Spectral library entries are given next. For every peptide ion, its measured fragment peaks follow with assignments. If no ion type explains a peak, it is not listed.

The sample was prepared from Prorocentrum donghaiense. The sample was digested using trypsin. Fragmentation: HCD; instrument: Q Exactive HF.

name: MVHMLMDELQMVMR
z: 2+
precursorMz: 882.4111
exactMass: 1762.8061
msms:
  - [104.053, 6, "imm(M)"]
  - [110.071, 100, "imm(H)"]
  - [175.119, 16, "y1+"]
  - [203.121, 13, "a2+"]
  - [217.137, 2, "int ML-CO"]
  - [231.115, 1, "b2+"]
  - [237.134, 8, "int VH"]
  - [241.111, 6, "int HM-CO"]
  - [245.130, 2, "int ML"]
  - [269.106, 38, "int HM"]
  - [306.158, 6, "y2+"]
  - [350.165, 13, "b3-H2O+"]
  - [368.175, 84, "b3+"]
  - [382.189, 5, "int HML"]
  - [471.218, 7, "a4+"]
  - [499.214, 21, "b4+"]
  - [536.270, 6, "y4+"]
  - [612.302, 11, "b5+"]
  - [664.325, 6, "y5+"]
  - [767.348, 2, "y12++"]
  - [777.409, 9, "y6+"]
  - [906.455, 17, "y7+"]
  - [1021.476, 21, "y8+"]
  - [1152.518, 42, "y9+"]
  - [1265.603, 56, "y10+"]
  - [1396.642, 46, "y11+"]
  - [1533.691, 2, "y12+"]
Confidence in the match: 99%

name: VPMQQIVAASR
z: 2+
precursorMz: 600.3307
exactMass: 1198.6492
msms:
  - [101.071, 28, "imm(Q)"]
  - [104.053, 37, "imm(M)"]
  - [143.118, 26, "int VA-CO"]
  - [158.092, 17, "y1-NH3+"]
  - [169.133, 53, "a2+"]
  - [171.112, 36, "int VA"]
  - [175.118, 100, "y1+"]
  - [197.128, 63, "b2+"]
  - [201.105, 67, "int PM-CO"]
  - [229.100, 43, "int PM"]
  - [242.150, 39, "int QI"]
  - [260.103, 13, "int MQ"]
  - [262.147, 13, "y2+"]
  - [333.185, 18, "y3+"]
  - [341.215, 13, "int QIV"]
  - [357.158, 48, "int PMQ"]
  - [404.224, 49, "y4+"]
  - [503.293, 78, "y5+"]
  - [550.796, 23, "y10++"]
  - [616.378, 65, "y6+"]
  - [744.436, 83, "y7+"]
  - [855.471, 27, "y8-NH3+"]
  - [872.493, 99, "y8+"]
  - [1003.534, 72, "y9+"]
Confidence in the match: 99%

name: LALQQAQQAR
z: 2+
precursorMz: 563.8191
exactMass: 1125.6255
msms:
  - [101.071, 21, "imm(Q)"]
  - [112.086, 9, "imm(R-NH3)"]
  - [157.133, 58, "a2+"]
  - [158.092, 18, "y1-NH3+"]
  - [175.119, 62, "y1+"]
  - [185.128, 84, "b2+"]
  - [242.149, 43, "int LQ"]
  - [246.153, 15, "y2+"]
  - [257.122, 9, "int QQ"]
  - [298.209, 10, "b3+"]
  - [374.217, 18, "y3+"]
  - [502.271, 23, "y4+"]
  - [573.309, 57, "y5+"]
  - [684.346, 17, "y6-NH3+"]
  - [701.367, 100, "y6+"]
  - [812.403, 29, "y7-NH3+"]
  - [829.426, 59, "y7+"]
  - [863.477, 12, "b8-H2O+"]
  - [942.514, 27, "y8+"]
  - [1013.539, 13, "y9+"]
Confidence in the match: 99%